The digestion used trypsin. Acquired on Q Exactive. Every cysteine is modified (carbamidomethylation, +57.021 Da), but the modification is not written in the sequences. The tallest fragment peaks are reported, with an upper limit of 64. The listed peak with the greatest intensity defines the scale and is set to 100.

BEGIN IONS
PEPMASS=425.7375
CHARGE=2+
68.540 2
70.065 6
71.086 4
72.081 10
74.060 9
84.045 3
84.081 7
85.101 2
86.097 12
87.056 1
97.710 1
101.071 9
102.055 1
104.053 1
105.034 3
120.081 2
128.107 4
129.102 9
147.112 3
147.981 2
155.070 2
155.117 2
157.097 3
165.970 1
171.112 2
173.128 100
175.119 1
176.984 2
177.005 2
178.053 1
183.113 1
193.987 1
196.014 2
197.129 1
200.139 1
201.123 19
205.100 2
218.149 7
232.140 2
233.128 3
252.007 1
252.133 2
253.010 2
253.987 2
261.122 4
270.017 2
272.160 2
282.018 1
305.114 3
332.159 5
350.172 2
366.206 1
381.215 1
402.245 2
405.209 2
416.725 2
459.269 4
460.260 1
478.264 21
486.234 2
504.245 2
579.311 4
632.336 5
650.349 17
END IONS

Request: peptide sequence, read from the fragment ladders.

Precursor neutral mass is 849.460 Da (m/z 425.7375, charge state 2+).

y ions, from the C-terminus, starting at water plus a proton (19.018):
y1 147.112: +128.094 = K
y2 218.149: +71.037 = A
y3 381.215: +163.066 = Y
y4 478.264: +97.049 = P
y5 579.311: +101.047 = T
y6 650.349: +71.038 = A
Spacing between the final y ion and MH+: 200.12 = a gap that fits L/I + S, or T + V (order open)

Reading the b ions from the N-terminus, with a proton (1.007) as the start:
b2 201.123: +200.116 = a gap that fits L/I + S, or T + V (order open)
b3 272.160: +71.037 = A

From these steps alone: <200.116>ATPYAK.

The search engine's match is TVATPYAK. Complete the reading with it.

200.116: TV, 200.116 by calculation
Calculated mass 849.460 Da; observed 849.460 Da.

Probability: 0.99
Matched peaks: 173.128 = a2 | 478.264 = y4 | 201.123 = b2 | 650.349 = y6 | 72.081 = immonium V | 74.060 = a1 | 129.102 = y1-H2O | 218.149 = y2 | 84.081 = immonium K-NH3 | 70.065 = immonium P | 332.159 = PYA internal | 632.336 = y6-H2O | 579.311 = y5 | 261.122 = PY internal | 233.128 = PY-CO internal | 147.112 = y1 | 272.160 = b3 | 171.112 = VA internal | 381.215 = y3 | 200.139 = y2-H2O | 183.113 = b2-H2O | 366.206 = y7-H2O^2